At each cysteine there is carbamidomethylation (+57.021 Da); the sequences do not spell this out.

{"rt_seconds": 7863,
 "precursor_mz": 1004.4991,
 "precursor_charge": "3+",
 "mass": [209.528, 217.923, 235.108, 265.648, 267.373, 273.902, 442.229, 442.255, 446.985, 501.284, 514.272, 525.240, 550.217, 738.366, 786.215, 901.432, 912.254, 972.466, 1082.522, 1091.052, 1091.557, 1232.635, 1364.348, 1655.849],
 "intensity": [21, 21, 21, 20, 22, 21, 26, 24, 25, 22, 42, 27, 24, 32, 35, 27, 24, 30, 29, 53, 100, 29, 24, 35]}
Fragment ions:
235.108	a2
514.272	y4
550.217	b5
738.366	y6
901.432	y7
972.466	y8
1082.522	y21-NH3++
1091.052	y21++
1091.557	y21++ iso1
1655.849	y15
Plausible peptides:
1. FDTADPALPAASQAALSLEAVAYHSPNQR (prob. 0.90)
Chemical formula: C132H203N37O44 | Calculated mass: 3010.4785 Da | Explained intensity: 53% | Cleavages seen: 7 of 28 | Protein match: Complement component 5 (c5, A0A671TKG8) | Residues: 437-465

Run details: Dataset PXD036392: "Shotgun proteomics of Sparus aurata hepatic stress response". The sample is from Sparus aurata. Sample conditions: material: liver; trial: net handling; time: 45 days. The peptides result from digestion with trypsin. Data acquired on Q Exactive.